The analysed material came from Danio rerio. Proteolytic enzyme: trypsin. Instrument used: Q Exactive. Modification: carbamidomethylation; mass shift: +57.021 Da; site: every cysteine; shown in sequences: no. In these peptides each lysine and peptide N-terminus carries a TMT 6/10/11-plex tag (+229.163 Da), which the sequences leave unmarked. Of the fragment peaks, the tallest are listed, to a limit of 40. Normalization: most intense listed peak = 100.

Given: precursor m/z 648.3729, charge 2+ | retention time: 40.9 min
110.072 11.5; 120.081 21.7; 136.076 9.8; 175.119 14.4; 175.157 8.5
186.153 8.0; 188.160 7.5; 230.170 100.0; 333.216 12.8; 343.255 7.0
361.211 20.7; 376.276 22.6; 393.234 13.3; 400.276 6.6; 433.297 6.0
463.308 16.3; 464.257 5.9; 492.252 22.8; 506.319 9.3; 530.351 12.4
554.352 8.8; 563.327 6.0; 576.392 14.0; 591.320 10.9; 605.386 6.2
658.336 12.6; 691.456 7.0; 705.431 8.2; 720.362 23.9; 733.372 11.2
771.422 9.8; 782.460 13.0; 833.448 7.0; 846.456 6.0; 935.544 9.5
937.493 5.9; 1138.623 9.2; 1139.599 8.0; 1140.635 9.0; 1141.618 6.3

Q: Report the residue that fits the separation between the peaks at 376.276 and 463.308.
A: It works out to 87.032, which fits serine (S) (residue mass 87.032).

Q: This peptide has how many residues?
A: Its length is 7 residues.

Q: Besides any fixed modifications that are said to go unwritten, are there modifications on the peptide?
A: None.

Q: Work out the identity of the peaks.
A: y(1) 376.276 | y(2) 463.308 | y(3) 576.392 | y(4) 705.431 | y(6) 935.544 | b(1) 361.211 | b(2) 492.252 | b(3) 591.320 | b(4) 720.362 | b(5) 833.448 | a(1) 333.216 | a(2) 464.257 | a(3) 563.327 | whole tag 230.170

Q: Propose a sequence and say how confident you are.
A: MMVELSK (prob. 0.99)

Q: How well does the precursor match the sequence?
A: Calc. m/z 648.3770, error -6.3 ppm.

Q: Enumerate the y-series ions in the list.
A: y1, y2, y3, y4 and y6.

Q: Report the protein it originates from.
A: T-complex protein 1 subunit delta (cct4, Q6PH46), residues 84 to 90.

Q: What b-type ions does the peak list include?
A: b1, b2, b3, b4 and b5.